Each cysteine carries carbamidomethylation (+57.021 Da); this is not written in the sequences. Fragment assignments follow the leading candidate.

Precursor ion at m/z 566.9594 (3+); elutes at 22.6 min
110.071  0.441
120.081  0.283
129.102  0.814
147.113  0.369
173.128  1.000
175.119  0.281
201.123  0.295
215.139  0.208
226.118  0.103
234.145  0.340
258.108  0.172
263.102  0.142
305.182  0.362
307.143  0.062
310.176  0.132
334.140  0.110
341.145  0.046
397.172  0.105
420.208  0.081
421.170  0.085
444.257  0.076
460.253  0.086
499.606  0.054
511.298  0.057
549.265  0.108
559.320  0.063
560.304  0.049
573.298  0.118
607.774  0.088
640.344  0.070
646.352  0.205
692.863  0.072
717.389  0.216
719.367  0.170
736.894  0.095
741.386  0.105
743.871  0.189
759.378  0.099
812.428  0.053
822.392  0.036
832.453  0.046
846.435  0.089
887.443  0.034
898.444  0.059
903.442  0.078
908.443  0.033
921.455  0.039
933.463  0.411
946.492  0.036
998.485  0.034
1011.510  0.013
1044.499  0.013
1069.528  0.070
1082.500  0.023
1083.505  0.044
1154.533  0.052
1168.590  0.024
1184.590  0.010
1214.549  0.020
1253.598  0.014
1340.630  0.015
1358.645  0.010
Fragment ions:
y1 147.11
y4 511.30
y5 640.34
y6 741.39
y7 812.43
y9 998.49
y10 1069.53
y11 1168.59
b2 201.12
b9 887.44
y1-18 129.10
a2 173.13
internal ADA 258.11
imm(H) 110.07
Rank 1: SIDSKVADAATEVQHK [99%]
PTMs: none; Molecular formula: C71H119N21O27; Precursor error: -1.2 ppm; Explained intensity: 41%; Cleavages seen: 9 of 15; Observed mass: 1697.856 Da; Order not fixed by the main ion series: S1-I2, D3-K5, D8-A9, V13-H15

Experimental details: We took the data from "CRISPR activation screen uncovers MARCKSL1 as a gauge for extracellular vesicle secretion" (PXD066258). Derived from Homo sapiens. The peptides result from digestion with trypsin. Precursors were fragmented using HCD.